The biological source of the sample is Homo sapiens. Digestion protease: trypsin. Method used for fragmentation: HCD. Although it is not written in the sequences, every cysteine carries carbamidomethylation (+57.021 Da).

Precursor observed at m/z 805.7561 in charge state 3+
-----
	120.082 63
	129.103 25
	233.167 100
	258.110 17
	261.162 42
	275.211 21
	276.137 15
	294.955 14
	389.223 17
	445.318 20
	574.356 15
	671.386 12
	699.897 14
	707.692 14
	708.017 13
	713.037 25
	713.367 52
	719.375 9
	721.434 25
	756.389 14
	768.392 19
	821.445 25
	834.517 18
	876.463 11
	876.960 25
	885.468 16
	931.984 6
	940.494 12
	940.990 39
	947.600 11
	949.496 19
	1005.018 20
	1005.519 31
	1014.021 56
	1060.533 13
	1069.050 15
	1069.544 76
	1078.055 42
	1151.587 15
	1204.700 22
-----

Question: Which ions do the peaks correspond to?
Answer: 275.211 y2, 445.318 y4, 574.356 y5, 721.434 y6, 834.517 y7, 947.600 y8, 1204.700 y11, 671.386 y12++, 699.897 y13++, 821.445 y15++, 885.468 y16++, 949.496 y17++, 1014.021 y18++, 1078.055 y19++, 1151.587 y20++, 261.162 b2, 389.223 b3, 129.103 y1-H2O, 876.463 y16-H2O++, 876.960 y16-NH3++, 940.494 y17-H2O++, 940.990 y17-NH3++, 1005.018 y18-H2O++, 1005.519 y18-NH3++, 1069.050 y19-H2O++, 1069.544 y19-NH3++, 233.167 a2, 258.110 internal-QE, 276.137 internal-FQ, 120.082 Imm-F

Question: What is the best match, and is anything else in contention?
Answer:
#1 LFQEQQNEGHGEALLFEGIKK	0.99

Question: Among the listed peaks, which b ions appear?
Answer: b2 and b3.

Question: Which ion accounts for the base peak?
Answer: m/z: 233.167 | Ion: a2 | Description: the first 2 residues (LF), charge 1+, minus CO

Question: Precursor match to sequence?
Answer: Using the theoretical m/z of 805.7483, one obtains an error of +9.7 ppm.

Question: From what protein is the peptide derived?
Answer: Protein-arginine deiminase type-4 (PADI4, Q9UM07), residues 500 to 520.